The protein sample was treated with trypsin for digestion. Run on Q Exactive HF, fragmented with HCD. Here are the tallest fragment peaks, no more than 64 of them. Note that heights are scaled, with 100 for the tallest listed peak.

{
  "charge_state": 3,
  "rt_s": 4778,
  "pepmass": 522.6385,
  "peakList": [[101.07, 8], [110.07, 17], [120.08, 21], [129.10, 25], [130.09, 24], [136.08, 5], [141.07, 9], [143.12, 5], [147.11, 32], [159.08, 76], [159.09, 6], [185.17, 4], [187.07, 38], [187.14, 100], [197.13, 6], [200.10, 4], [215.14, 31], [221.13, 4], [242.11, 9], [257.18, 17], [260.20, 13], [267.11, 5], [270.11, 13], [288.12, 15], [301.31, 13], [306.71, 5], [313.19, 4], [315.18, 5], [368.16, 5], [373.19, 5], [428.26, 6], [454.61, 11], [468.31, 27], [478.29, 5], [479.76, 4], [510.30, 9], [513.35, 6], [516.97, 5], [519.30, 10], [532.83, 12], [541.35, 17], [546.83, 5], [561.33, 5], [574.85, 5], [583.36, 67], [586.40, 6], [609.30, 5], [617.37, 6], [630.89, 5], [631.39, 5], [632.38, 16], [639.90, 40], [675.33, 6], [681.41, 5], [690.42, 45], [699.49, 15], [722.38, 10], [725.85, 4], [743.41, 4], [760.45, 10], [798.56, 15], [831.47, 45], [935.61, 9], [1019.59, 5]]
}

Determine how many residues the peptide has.
14 amino acid residues.

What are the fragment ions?
147.11 = y1, 260.20 = y2, 187.14 = y3++, 586.40 = y5, 699.49 = y6, 798.56 = y7, 935.61 = y8, 468.31 = y8++, 532.83 = y9++, 583.36 = y10++, 639.90 = y11++, 690.42 = y12++, 187.07 = b2, 288.12 = b3, 129.10 = y1-H2O, 130.09 = y1-NH3, 574.85 = y10-NH3++, 630.89 = y11-H2O++, 631.39 = y11-NH3++, 681.41 = y12-H2O++, 270.11 = b3-H2O, 159.08 = a2, 197.13 = int TL-H2O, 215.14 = int TL, 267.11 = int EH, 368.16 = int TEH, 110.07 = immonium H

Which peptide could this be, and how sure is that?
DATLTEHVIRGLLK
How sure: confident, 99%

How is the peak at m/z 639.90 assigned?
Ion: y11++. m/z: 639.90. Corresponds to the last 11 residues (LTEHVIRGLLK), charge 2+.

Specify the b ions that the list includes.
b2 and b3.

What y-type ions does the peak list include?
y1, y2, y3, y5, y6, y7, y8, y9, y10, y11 and y12.